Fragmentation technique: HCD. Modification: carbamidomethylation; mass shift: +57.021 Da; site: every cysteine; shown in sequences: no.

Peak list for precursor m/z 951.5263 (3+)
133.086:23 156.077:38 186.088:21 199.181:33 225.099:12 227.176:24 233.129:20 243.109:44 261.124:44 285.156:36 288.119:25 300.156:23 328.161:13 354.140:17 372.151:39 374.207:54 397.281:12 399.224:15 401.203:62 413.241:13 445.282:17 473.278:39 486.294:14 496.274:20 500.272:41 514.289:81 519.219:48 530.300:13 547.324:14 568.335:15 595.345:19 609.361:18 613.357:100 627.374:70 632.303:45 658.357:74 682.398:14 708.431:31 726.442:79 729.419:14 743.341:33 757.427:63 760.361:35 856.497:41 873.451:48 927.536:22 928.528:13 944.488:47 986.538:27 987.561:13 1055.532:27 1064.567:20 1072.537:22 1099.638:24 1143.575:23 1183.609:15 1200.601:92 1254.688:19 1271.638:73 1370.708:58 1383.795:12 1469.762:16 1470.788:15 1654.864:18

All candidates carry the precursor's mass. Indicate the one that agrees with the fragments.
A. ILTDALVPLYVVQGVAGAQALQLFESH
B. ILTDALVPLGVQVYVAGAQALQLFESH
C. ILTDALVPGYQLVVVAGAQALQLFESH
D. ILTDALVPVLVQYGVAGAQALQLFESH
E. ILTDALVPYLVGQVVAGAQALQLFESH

It's E: ILTDALVPYLVGQVVAGAQALQLFESH. Count the b and y ions that match: 19 for A, 17 for B, 19 for C, 17 for D and 21 for E.

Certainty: secure, 99%
Fragment annotation:
y_1: 156.077
int. GQ: 186.088
a_2: 199.181
y_2-H2O: 225.099
b_2: 227.176
int. PY-CO: 233.129
y_2: 243.109
int. PY: 261.124
int. VGQ: 285.156
int. TDA: 288.119
int. DAL: 300.156
int. AGAQ: 328.161
y_3-H2O: 354.140
y_3: 372.151
int. PYL: 374.207
int. DALV: 399.224
int. LTDA: 401.203
int. LVPY: 473.278
a_5: 486.294
b_5-H2O: 496.274
b_5: 514.289
y_4: 519.219
int. PYLVG: 530.300
b_6-H2O: 609.361
b_6: 627.374
y_5: 632.303
int. PYLVGQ: 658.357
b_7-H2O: 708.431
b_7: 726.442
y_6-NH3: 743.341
y_6: 760.361
y_7: 873.451
y_8: 944.488
y_9-NH3: 1055.532
y_9: 1072.537
b_10: 1099.638
y_10: 1143.575
y_11: 1200.601
y_12: 1271.638
y_13: 1370.708
b_13: 1383.795
y_14: 1469.762
y_16: 1654.864